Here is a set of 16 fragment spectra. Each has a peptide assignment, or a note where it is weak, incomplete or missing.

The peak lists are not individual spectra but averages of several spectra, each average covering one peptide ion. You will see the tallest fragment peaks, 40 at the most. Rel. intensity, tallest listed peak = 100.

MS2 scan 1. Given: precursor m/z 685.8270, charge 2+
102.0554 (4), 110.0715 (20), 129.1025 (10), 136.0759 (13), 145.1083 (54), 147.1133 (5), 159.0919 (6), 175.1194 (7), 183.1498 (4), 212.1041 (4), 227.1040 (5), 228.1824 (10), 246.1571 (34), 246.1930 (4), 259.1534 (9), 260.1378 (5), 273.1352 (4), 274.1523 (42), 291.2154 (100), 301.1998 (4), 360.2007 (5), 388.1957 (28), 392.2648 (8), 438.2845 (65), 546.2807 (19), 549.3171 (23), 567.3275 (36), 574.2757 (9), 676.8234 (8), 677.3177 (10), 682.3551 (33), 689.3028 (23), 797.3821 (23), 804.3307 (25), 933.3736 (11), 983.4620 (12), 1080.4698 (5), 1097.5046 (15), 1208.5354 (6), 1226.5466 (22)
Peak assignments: 102.0554 -> immonium E | 145.1083 -> whole tag | 159.0919 -> immonium W | 246.1571 -> a1 | 274.1523 -> b1 | 291.2154 -> y1 | 360.2007 -> a2 | 388.1957 -> b2 | 438.2845 -> y2 | 546.2807 -> a3 | 549.3171 -> y3-18 | 567.3275 -> y3 | 574.2757 -> b3 | 676.8234 -> p-18^2 | 677.3177 -> p-17^2 | 682.3551 -> y4 | 689.3028 -> b4 | 797.3821 -> y5 | 804.3307 -> b5 | 933.3736 -> b6 | 983.4620 -> y6 | 1097.5046 -> y7
What it could be:
  [iTRAQ4plex]-ENWDDEFK[iTRAQ4plex] (almost certain)
Theoretical neutral mass: 1369.6394 Da | Share of listed intensity explained: 80%

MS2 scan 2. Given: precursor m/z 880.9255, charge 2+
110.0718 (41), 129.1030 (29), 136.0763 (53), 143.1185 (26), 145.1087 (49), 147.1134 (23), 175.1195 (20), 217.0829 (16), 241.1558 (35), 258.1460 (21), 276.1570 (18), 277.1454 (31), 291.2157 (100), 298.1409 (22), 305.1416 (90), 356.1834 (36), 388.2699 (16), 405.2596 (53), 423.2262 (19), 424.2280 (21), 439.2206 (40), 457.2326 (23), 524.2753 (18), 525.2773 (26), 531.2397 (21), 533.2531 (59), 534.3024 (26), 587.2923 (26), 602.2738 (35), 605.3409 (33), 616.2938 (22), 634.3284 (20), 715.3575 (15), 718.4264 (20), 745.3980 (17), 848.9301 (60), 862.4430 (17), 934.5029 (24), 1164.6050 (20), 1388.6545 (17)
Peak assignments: 145.1087 -> whole tag | 277.1454 -> a1 | 291.2157 -> y1 | 305.1416 -> b1 | 405.2596 -> y2 | 533.2531 -> b3 | 534.3024 -> y3 | 605.3409 -> y4 | 616.2938 -> b4-64 | 718.4264 -> y5 | 848.9301 -> p-64^2 | 934.5029 -> y7 | 1164.6050 -> y9-64
What it could be:
  [iTRAQ4plex]-C[Carbamidomethyl]LDM[Oxidation]FSELAENK[iTRAQ4plex] (almost certain)
Theoretical neutral mass: 1759.8364 Da | Share of listed intensity explained: 47%

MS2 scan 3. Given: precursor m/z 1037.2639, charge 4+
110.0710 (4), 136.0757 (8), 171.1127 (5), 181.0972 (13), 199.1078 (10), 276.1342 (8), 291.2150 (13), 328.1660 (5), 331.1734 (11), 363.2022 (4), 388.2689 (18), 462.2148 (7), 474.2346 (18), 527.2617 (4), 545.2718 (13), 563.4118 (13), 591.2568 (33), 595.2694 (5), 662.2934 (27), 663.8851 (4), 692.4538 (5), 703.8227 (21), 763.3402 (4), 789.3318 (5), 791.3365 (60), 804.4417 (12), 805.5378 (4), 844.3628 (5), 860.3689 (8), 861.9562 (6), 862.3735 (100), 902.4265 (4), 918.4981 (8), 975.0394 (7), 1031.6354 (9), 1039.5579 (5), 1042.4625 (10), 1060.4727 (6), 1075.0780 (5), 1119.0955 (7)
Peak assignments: 110.0710 -> immonium H | 171.1127 -> int. PT-28 | 181.0972 -> int. PT-18 | 199.1078 -> int. PT | 276.1342 -> int. FQ | 291.2150 -> y1 | 331.1734 -> b2 | 462.2148 -> b3 | 474.2346 -> int. PTFQ | 545.2718 -> int. PTFQA | 563.4118 -> y2 | 591.2568 -> b4 | 662.2934 -> b5 | 663.8851 -> y9^2 | 692.4538 -> y3 | 763.3402 -> a6 | 791.3365 -> b6 | 804.4417 -> y12^2 | 805.5378 -> y4 | 844.3628 -> b7-18 | 861.9562 -> y13^2 | 862.3735 -> b7 | 918.4981 -> y14^2 | 975.0394 -> y15^2 | 1031.6354 -> y6 | 1039.5579 -> y16^2 | 1042.4625 -> b9-18 | 1060.4727 -> b9 | 1075.0780 -> y17^2
What it could be:
  [iTRAQ4plex]-ADMEAEAPTFQALEDFSAELIDSGHHASPEIEK[iTRAQ4plex]K[iTRAQ4plex] (almost certain)
Theoretical neutral mass: 4145.0265 Da | Share of listed intensity explained: 83%

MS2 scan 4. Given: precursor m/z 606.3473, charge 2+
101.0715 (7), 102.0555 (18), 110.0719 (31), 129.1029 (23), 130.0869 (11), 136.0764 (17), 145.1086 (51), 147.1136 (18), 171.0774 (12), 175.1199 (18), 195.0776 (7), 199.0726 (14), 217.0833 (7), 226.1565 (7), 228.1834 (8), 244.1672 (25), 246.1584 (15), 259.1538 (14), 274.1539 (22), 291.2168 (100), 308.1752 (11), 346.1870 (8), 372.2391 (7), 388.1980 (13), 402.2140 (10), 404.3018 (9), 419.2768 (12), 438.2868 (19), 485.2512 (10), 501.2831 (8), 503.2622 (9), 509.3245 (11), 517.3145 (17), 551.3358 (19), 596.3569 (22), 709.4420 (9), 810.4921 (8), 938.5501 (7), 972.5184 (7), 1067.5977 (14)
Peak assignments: 101.0715 -> immonium Q | 102.0555 -> immonium E | 145.1086 -> whole tag | 246.1584 -> a1 | 274.1539 -> b1 | 291.2168 -> y1 | 402.2140 -> b2 | 438.2868 -> y2 | 485.2512 -> b3-18 | 503.2622 -> b3 | 509.3245 -> y3 | 596.3569 -> y4 | 709.4420 -> y5 | 810.4921 -> y6 | 938.5501 -> y7
What it could be:
  [iTRAQ4plex]-EQTLSAFK[iTRAQ4plex] (almost certain)
Theoretical neutral mass: 1210.6801 Da | Share of listed intensity explained: 49%

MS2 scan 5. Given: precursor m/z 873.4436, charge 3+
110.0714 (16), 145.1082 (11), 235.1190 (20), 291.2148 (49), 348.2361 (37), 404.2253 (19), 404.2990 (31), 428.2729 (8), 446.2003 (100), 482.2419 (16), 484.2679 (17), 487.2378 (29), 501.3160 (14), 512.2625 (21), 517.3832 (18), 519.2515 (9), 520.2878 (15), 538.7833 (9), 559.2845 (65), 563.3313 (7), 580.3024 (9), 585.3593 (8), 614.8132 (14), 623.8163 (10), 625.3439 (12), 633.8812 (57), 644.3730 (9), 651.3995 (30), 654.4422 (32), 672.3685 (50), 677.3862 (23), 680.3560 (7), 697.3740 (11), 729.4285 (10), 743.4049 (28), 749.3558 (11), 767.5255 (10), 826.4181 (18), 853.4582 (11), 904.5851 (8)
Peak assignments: 110.0714 -> immonium H | 145.1082 -> whole tag | 291.2148 -> y1 | 348.2361 -> y2 | 482.2419 -> b8^2 | 487.2378 -> b4 | 520.2878 -> y4 | 538.7833 -> b9^2 | 580.3024 -> b10-18^2 | 623.8163 -> b11-18^2 | 697.3740 -> b6 | 749.3558 -> y6 | 826.4181 -> b7
What it could be:
  [iTRAQ4plex]-GGNNPLEHLTSLLGQGHNDGDGK[iTRAQ4plex] (highly likely)
Theoretical neutral mass: 2617.3088 Da | Share of listed intensity explained: 27%

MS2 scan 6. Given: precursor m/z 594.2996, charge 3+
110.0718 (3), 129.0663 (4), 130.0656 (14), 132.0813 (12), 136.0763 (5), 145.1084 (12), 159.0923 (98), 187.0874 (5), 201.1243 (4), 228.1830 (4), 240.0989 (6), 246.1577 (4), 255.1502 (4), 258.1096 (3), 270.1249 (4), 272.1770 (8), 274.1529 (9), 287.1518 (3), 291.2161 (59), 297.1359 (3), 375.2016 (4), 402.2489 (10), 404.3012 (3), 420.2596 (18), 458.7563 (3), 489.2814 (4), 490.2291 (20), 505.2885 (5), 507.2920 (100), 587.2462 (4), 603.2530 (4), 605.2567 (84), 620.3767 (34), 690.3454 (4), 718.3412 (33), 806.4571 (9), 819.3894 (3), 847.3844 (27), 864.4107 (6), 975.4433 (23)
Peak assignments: 145.1084 -> whole tag | 159.0923 -> immonium W | 201.1243 -> int. IS | 240.0989 -> int. EQ-18 | 246.1577 -> a1 | 258.1096 -> int. EQ | 274.1529 -> b1 | 291.2161 -> y1 | 375.2016 -> b2 | 402.2489 -> y2-18 | 420.2596 -> y2 | 458.7563 -> y6-18^2 | 489.2814 -> y3-18 | 490.2291 -> b3 | 507.2920 -> y3 | 587.2462 -> b4-18 | 605.2567 -> b4 | 620.3767 -> y4 | 690.3454 -> a5 | 718.3412 -> b5 | 806.4571 -> y5 | 819.3894 -> a6 | 847.3844 -> b6 | 975.4433 -> b7
What it could be:
  [iTRAQ4plex]-ETDDLEQWISEK[iTRAQ4plex] (almost certain)
Theoretical neutral mass: 1779.8770 Da | Share of listed intensity explained: 87%

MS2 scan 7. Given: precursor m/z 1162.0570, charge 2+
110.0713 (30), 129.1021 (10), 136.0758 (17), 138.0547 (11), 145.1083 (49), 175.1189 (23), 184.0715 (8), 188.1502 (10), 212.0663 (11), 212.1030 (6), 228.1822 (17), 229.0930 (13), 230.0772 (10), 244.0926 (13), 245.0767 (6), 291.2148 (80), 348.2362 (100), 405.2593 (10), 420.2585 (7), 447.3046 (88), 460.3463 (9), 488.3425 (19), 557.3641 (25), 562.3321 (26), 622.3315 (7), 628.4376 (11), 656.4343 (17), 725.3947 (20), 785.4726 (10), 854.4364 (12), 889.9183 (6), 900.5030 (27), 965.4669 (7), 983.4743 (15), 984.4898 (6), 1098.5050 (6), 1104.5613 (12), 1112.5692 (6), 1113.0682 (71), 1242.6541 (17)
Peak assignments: 136.0758 -> immonium Y | 145.1083 -> whole tag | 188.1502 -> a1 | 230.0772 -> int. DN | 245.0767 -> int. ED | 291.2148 -> y1 | 348.2362 -> y2 | 447.3046 -> y3 | 460.3463 -> a2 | 488.3425 -> b2 | 557.3641 -> b3-98 | 562.3321 -> y4 | 656.4343 -> b4-98 | 725.3947 -> y5 | 785.4726 -> b5-98 | 854.4364 -> y6 | 889.9183 -> b13-98^2 | 900.5030 -> b6-98 | 965.4669 -> y7-18 | 983.4743 -> y7 | 984.4898 -> y7 13C | 1098.5050 -> y8 | 1113.0682 -> p-98^2 | 1242.6541 -> b9-98
What it could be:
  [iTRAQ4plex]-AK[iTRAQ4plex]S[Phospho]VEDNLDEEYDVGK[iTRAQ4plex] (almost certain)
Theoretical neutral mass: 2322.0994 Da | Share of listed intensity explained: 77%

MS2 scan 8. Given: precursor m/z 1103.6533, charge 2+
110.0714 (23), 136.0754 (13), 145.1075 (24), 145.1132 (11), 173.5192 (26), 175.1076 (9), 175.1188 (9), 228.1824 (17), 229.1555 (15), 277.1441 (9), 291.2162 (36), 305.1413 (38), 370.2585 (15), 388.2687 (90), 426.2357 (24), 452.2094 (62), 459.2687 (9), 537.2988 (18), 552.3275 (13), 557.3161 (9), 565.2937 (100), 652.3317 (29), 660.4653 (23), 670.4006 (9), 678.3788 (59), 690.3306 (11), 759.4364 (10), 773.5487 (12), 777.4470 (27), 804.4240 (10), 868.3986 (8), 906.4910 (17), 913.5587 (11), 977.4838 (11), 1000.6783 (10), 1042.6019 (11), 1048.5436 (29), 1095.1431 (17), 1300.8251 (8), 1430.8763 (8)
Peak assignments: 145.1075 -> whole tag | 277.1441 -> a1 | 291.2162 -> y1 | 305.1413 -> b1 | 370.2585 -> y2-18 | 388.2687 -> y2 | 452.2094 -> b2 | 537.2988 -> a3 | 565.2937 -> b3 | 660.4653 -> y3 | 678.3788 -> b4 | 759.4364 -> b5-18 | 773.5487 -> y4 | 777.4470 -> b5 | 906.4910 -> b6 | 1000.6783 -> y6 | 1095.1431 -> p-17^2 | 1300.8251 -> y9
What it could be:
  [iTRAQ4plex]-C[Carbamidomethyl]FILVESNVNLLK[iTRAQ4plex]PK[iTRAQ4plex] (almost certain)
Theoretical neutral mass: 2205.2921 Da | Share of listed intensity explained: 65%

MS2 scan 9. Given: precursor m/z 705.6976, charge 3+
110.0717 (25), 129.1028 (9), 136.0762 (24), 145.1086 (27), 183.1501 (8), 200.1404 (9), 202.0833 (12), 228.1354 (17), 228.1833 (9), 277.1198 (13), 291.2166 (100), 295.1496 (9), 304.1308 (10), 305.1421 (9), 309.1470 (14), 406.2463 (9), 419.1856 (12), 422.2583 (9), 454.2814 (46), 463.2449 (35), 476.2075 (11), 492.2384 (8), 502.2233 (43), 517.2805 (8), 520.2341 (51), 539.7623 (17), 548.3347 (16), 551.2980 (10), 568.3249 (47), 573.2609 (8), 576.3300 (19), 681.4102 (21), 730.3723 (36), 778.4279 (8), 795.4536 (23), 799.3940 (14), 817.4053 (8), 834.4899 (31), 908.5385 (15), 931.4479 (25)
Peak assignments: 136.0762 -> immonium Y | 145.1086 -> whole tag | 200.1404 -> int. LN-28 | 202.0833 -> int. SN | 228.1354 -> int. LN | 277.1198 -> int. FE | 291.2166 -> y1 | 305.1421 -> b1 | 419.1856 -> b2 | 454.2814 -> y2 | 492.2384 -> a3 | 502.2233 -> b3-18 | 520.2341 -> b3 | 551.2980 -> y3-17 | 568.3249 -> y3 | 681.4102 -> y4 | 730.3723 -> b5 | 778.4279 -> y5-17 | 795.4536 -> y5 | 799.3940 -> b6-18 | 817.4053 -> b6 | 908.5385 -> y6 | 931.4479 -> b7
What it could be:
  [iTRAQ4plex]-C[Carbamidomethyl]NTPISNFELNLNYK[iTRAQ4plex] (almost certain)
Theoretical neutral mass: 2114.0710 Da | Share of listed intensity explained: 70%

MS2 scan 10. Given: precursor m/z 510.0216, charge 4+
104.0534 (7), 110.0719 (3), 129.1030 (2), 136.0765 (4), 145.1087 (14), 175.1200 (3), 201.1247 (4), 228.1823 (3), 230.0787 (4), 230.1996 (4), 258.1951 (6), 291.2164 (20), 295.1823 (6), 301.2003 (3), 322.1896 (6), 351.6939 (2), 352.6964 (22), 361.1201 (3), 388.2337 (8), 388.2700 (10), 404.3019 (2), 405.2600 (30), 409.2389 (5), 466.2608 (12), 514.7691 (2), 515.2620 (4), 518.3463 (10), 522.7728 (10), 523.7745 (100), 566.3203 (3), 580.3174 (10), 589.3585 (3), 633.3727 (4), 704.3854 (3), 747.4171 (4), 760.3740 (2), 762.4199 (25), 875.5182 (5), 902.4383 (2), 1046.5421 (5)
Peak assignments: 104.0534 -> immonium M | 145.1087 -> whole tag | 230.0787 -> int. ND | 291.2164 -> y1 | 295.1823 -> b3^2 | 352.6964 -> b4^2 | 361.1201 -> int. MND | 388.2337 -> y2-17 | 405.2600 -> y2 | 409.2389 -> b5^2 | 466.2608 -> b6^2 | 514.7691 -> b7-18^2 | 515.2620 -> b7-17^2 | 518.3463 -> y3 | 523.7745 -> b7^2 | 580.3174 -> b8^2 | 589.3585 -> b3 | 633.3727 -> y4 | 704.3854 -> b4 | 747.4171 -> y5 | 760.3740 -> b11^2 | 1046.5421 -> b7
What it could be:
  [iTRAQ4plex]-GK[iTRAQ4plex]DDINDIMNDLNK[iTRAQ4plex] (almost certain)
Theoretical neutral mass: 2036.0574 Da | Share of listed intensity explained: 74%

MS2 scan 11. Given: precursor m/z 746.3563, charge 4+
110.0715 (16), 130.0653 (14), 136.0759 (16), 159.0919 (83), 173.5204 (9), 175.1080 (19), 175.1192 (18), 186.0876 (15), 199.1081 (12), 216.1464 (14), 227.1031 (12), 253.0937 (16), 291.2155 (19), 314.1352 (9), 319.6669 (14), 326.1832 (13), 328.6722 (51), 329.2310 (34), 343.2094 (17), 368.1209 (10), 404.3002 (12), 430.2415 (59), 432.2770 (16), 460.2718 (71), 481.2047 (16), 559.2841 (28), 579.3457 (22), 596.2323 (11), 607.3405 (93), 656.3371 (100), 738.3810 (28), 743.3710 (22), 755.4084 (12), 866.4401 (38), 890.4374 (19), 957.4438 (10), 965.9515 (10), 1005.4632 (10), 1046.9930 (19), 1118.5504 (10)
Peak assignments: 110.0715 -> immonium H | 159.0919 -> immonium W | 175.1192 -> y1 | 186.0876 -> int. GQ | 199.1081 -> int. PE-28 | 216.1464 -> b1 | 227.1031 -> int. PE | 253.0937 -> int. DH | 314.1352 -> int. SPE | 319.6669 -> y6-18^2 | 326.1832 -> y3-17 | 328.6722 -> y6^2 | 329.2310 -> b2 | 343.2094 -> y3 | 368.1209 -> int. DHD | 430.2415 -> y4 | 432.2770 -> a3 | 460.2718 -> b3 | 481.2047 -> int. IDHD | 559.2841 -> y5 | 579.3457 -> a4 | 607.3405 -> b4 | 656.3371 -> y6 | 738.3810 -> b5 | 743.3710 -> y7 | 866.4401 -> b6 | 890.4374 -> y8 | 957.4438 -> y17-17^2 | 965.9515 -> y17^2 | 1005.4632 -> y9 | 1046.9930 -> b16^2 | 1118.5504 -> y10
What it could be:
  [iTRAQ4plex]-ALMFMQWGQFIDHDLDFSPESPAR (almost certain)
Theoretical neutral mass: 2981.3962 Da | Share of listed intensity explained: 89%

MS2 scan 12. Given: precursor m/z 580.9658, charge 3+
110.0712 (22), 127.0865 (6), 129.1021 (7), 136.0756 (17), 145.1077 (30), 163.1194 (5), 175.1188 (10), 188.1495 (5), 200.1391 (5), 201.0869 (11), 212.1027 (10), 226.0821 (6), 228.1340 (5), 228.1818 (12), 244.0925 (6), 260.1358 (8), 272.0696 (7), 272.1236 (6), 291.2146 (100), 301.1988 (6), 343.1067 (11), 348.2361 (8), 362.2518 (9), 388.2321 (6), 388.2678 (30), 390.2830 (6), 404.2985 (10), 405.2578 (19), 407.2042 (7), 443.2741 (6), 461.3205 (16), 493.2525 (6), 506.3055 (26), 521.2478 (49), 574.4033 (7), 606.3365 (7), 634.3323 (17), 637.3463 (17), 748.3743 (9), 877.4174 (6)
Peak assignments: 145.1077 -> whole tag | 200.1391 -> int. NI-28 | 226.0821 -> int. NE-18 | 228.1340 -> int. NI | 244.0925 -> int. NE | 260.1358 -> b1 | 291.2146 -> y1 | 388.2321 -> y2-17 | 405.2578 -> y2 | 407.2042 -> b2 | 493.2525 -> a3 | 506.3055 -> y3 | 521.2478 -> b3 | 606.3365 -> a4 | 634.3323 -> b4 | 637.3463 -> y4 | 748.3743 -> b5 | 877.4174 -> b6
What it could be:
  [iTRAQ4plex]-DFNINENIMTNK[iTRAQ4plex] (almost certain)
Theoretical neutral mass: 1739.8756 Da | Share of listed intensity explained: 59%

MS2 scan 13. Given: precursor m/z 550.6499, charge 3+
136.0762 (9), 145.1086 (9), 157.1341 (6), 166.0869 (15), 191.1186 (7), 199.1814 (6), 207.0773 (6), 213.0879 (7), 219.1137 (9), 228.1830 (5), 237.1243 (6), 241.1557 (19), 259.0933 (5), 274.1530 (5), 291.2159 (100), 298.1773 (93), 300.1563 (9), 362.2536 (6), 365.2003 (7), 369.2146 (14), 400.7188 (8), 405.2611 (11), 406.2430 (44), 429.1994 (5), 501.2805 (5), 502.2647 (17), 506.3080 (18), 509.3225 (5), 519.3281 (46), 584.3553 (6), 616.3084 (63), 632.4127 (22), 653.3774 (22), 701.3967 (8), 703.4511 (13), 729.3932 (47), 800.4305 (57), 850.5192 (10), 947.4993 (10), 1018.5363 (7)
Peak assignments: 145.1086 -> whole tag | 191.1186 -> int. AF-28 | 219.1137 -> int. AF | 274.1530 -> b1 | 291.2159 -> y1 | 406.2430 -> y2 | 502.2647 -> b3 | 519.3281 -> y3 | 616.3084 -> b4 | 632.4127 -> y4 | 701.3967 -> a5 | 703.4511 -> y5 | 729.3932 -> b5 | 800.4305 -> b6 | 850.5192 -> y6 | 947.4993 -> b7 | 1018.5363 -> b8
What it could be:
  [iTRAQ4plex]-ELDNLAFALLDK[iTRAQ4plex] (almost certain)
Theoretical neutral mass: 1648.9280 Da | Share of listed intensity explained: 62%

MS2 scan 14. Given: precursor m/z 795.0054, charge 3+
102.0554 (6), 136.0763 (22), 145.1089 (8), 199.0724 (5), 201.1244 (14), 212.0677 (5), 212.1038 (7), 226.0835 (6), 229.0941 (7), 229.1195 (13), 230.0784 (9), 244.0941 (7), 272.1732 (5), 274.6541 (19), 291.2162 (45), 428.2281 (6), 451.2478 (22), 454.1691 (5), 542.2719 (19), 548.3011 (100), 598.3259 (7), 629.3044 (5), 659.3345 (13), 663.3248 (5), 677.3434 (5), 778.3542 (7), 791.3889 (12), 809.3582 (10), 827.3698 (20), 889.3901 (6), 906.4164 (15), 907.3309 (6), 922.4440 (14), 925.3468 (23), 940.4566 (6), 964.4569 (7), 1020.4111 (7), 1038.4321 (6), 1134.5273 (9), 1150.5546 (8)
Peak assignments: 102.0554 -> immonium E | 145.1089 -> whole tag | 201.1244 -> int. LD-28 | 226.0835 -> int. NE-18 | 229.1195 -> int. LD | 230.0784 -> int. DN | 244.0941 -> int. NE | 274.6541 -> y3^2 | 291.2162 -> y1 | 428.2281 -> b3-98 | 451.2478 -> y2 | 542.2719 -> b4-98 | 548.3011 -> y3 | 629.3044 -> b5-98 | 659.3345 -> y4-18 | 677.3434 -> y4 | 791.3889 -> y5 | 889.3901 -> y6-17 | 906.4164 -> y6 | 925.3468 -> b7-98 | 1038.4321 -> b8-98 | 1134.5273 -> y8
What it could be:
  [iTRAQ4plex]-DVS[Phospho]NSS[Phospho]ELLDLDNEPC[Carbamidomethyl]K[iTRAQ4plex] (more likely than not)
  [iTRAQ4plex]-DVSNS[Phospho]S[Phospho]ELLDLDNEPC[Carbamidomethyl]K[iTRAQ4plex] (less likely)

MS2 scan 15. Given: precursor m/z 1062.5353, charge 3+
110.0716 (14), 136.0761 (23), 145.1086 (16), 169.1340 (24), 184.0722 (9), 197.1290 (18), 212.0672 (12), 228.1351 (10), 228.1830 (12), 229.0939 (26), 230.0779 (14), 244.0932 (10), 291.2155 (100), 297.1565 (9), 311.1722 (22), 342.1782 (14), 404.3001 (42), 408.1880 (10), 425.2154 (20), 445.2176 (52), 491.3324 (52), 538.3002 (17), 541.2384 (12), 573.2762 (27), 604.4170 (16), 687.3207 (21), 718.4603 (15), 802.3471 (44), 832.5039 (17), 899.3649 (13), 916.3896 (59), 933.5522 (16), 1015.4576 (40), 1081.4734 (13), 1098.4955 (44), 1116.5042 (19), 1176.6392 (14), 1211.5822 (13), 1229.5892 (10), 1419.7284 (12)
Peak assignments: 145.1086 -> whole tag | 169.1340 -> int. PV-28 | 197.1290 -> int. PV | 228.1351 -> int. NL | 229.0939 -> int. NN | 230.0779 -> int. ND | 244.0932 -> int. DQ | 291.2155 -> y1 | 311.1722 -> int. PVN | 342.1782 -> int. NNL | 404.3001 -> y2 | 425.2154 -> int. PVNN | 445.2176 -> b3 | 491.3324 -> y3 | 538.3002 -> int. PVNNL | 573.2762 -> b4 | 604.4170 -> y4 | 687.3207 -> b5 | 718.4603 -> y5 | 802.3471 -> b6 | 832.5039 -> y6 | 899.3649 -> b7-17 | 916.3896 -> b7 | 933.5522 -> y7 | 1015.4576 -> b8 | 1098.4955 -> b9-18 | 1116.5042 -> b9 | 1176.6392 -> y9 | 1211.5822 -> b10-18 | 1229.5892 -> b10 | 1419.7284 -> y11
What it could be:
  [iTRAQ4plex]-ANDQNDNVTLPVNNLNEDQTNNLSLK[iTRAQ4plex] (almost certain)
Theoretical neutral mass: 3184.5840 Da | Share of listed intensity explained: 88%

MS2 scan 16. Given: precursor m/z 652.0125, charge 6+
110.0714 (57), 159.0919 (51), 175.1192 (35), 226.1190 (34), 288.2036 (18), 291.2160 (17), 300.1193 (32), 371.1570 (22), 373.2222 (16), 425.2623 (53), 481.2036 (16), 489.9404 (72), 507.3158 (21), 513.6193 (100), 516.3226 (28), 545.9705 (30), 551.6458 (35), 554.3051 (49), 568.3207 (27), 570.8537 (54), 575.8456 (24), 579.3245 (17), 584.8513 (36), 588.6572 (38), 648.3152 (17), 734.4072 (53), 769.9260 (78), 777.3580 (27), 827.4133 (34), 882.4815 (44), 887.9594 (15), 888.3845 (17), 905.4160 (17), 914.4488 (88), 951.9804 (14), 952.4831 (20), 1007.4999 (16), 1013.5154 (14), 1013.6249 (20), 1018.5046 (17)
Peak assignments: 110.0714 -> immonium H | 159.0919 -> immonium W | 175.1192 -> y1 | 226.1190 -> int. PQ | 288.2036 -> y2 | 300.1193 -> int. PSD | 371.1570 -> int. PSDA | 425.2623 -> y3 | 489.9404 -> b11^3 | 507.3158 -> b7-18^2 | 513.6193 -> b12^3 | 516.3226 -> b7^2 | 545.9705 -> b13^3 | 554.3051 -> y4 | 575.8456 -> b8-18^2 | 584.8513 -> b8^2 | 588.6572 -> b14^3 | 648.3152 -> int. MK[iTRAQ4plex]ED | 734.4072 -> b11^2 | 769.9260 -> b12^2 | 827.4133 -> y6 | 882.4815 -> b14^2 | 914.4488 -> y7 | 951.9804 -> y14^2 | 952.4831 -> y14^2 13C | 1007.4999 -> y15-17^2 | 1013.5154 -> y8 | 1013.6249 -> b7-18
What it could be:
  [iTRAQ4plex]-AEK[iTRAQ4plex]LTLSHPSDAPQIQEMK[iTRAQ4plex]EDLVSSWEHIR (highly likely)
Theoretical neutral mass: 3906.0311 Da | Share of listed intensity explained: 80%

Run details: The material is from Plasmodium falciparum. Ions fragmented via HCD.